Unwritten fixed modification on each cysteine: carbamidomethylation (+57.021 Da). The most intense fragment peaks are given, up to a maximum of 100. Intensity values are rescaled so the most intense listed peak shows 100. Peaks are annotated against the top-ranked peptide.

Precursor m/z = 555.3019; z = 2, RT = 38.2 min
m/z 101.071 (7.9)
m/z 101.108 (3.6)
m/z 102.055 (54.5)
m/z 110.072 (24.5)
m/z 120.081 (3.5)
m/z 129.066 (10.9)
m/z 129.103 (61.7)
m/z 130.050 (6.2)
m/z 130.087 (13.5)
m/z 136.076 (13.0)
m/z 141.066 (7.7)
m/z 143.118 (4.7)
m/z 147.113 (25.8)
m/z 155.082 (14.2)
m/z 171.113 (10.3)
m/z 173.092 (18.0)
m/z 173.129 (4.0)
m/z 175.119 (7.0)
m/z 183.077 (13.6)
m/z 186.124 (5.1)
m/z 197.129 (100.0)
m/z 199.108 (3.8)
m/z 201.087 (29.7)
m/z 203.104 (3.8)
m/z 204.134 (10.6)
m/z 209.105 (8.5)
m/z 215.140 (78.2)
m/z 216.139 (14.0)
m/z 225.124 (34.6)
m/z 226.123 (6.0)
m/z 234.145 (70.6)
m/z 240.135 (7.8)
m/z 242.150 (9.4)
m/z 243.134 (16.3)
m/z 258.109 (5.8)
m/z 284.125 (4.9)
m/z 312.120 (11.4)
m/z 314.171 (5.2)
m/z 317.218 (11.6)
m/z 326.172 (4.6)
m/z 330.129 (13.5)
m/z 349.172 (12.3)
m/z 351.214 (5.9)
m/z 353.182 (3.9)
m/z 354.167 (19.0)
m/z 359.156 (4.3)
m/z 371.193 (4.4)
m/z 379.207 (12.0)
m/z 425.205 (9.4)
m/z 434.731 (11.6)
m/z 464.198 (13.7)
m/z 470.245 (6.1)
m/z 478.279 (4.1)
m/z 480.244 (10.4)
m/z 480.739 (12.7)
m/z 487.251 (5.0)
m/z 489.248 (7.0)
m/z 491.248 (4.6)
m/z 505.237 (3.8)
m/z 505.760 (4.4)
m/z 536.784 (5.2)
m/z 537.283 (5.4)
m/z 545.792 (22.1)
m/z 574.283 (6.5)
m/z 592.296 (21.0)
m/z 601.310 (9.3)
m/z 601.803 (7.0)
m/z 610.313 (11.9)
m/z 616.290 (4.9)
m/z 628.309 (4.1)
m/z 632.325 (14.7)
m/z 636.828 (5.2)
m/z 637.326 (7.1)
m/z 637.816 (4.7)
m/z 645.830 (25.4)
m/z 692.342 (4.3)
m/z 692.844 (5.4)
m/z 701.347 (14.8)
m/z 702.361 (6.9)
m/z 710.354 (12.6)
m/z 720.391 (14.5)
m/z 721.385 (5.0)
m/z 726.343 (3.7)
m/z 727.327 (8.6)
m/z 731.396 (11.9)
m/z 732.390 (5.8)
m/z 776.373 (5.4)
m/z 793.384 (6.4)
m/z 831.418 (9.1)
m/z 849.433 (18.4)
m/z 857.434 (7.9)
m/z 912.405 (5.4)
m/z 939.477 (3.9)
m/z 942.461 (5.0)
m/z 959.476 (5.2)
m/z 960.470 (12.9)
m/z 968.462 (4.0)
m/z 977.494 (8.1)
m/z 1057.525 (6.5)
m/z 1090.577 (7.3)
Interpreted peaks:
101.108  imm. K
102.055  imm. E
110.072  imm. H
129.103  y1-18
130.087  y1-17
143.118  a2
147.113  y1
171.113  b2
186.124  y2-18
204.134  y2
242.150  b3
317.218  y3
351.214  a4
379.207  b4
434.731  y8(2+)
470.245  y9(2+)
478.279  b5
505.760  y10(2+)
632.325  y6
731.396  y7
793.384  b8
939.477  y9
Peptide: VAAHVAEDLGK (prob. 90%)
Elemental formula: C48H80N14O16; Matched intensity: 25%; Cleavages seen: 8 of 10; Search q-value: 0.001; Termini: one end was not made by the enzyme; Order taken from the database: A6-D8

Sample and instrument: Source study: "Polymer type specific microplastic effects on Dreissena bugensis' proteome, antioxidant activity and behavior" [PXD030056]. Material from Dreissena rostriformis bugensis was analysed. Conditions of this sample: material: digestive gland. Digestion of the proteins employed trypsin. The mass spectrometer was Q Exactive HF-X.